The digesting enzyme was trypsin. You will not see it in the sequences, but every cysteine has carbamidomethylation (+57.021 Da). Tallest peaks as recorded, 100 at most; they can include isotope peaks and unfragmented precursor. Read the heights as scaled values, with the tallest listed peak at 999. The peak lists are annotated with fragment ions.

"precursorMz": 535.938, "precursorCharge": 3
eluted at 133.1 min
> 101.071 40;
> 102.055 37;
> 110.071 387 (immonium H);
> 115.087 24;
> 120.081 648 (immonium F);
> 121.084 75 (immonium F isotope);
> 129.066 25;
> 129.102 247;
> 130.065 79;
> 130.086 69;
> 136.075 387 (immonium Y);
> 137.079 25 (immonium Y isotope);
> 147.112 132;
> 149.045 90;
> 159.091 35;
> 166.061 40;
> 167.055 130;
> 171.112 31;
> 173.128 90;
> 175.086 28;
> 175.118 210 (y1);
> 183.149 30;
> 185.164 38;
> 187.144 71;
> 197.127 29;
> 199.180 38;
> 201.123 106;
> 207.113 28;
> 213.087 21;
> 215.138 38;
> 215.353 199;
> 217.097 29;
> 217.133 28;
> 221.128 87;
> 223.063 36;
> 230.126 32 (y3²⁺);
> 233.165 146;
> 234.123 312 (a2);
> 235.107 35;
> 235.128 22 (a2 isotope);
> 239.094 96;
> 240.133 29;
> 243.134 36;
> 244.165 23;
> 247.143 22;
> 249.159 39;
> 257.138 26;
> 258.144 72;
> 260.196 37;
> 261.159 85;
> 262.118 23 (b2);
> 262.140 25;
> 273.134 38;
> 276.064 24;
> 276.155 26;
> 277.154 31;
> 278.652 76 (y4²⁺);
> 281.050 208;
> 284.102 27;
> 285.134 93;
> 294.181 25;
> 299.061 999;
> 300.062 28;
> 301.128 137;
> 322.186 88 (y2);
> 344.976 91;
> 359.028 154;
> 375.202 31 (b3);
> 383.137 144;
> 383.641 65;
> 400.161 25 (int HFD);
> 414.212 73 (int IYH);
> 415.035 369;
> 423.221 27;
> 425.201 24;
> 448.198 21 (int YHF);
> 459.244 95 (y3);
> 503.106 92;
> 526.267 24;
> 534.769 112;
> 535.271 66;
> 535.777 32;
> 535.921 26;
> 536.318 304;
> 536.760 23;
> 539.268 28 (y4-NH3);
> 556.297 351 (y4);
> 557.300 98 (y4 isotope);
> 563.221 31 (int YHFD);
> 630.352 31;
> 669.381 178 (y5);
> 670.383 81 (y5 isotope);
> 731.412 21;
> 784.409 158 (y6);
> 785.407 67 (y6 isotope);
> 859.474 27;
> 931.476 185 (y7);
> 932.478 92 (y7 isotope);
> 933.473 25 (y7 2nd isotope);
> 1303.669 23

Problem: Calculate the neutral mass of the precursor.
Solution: In daltons, 1604.792, from (m/z − 1.00728) × 3.

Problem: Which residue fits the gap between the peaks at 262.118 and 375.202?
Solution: The gap is 113.084, which matches leucine or isoleucine (L/I), residue mass 113.084.

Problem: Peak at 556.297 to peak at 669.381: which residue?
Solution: The distance between the peaks is 113.084, which fits the residue mass of leucine or isoleucine (L/I), 113.084.

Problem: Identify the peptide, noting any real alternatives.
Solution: NFIYHFDIPHFR
Posterior probability: 0.99
Other contenders: none

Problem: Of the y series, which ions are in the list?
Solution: y1, y2, y3, y4, y5, y6 and y7.

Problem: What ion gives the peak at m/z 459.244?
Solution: The signal at m/z 459.244 corresponds to y3, namely the last 3 residues (HFR), charge 1+.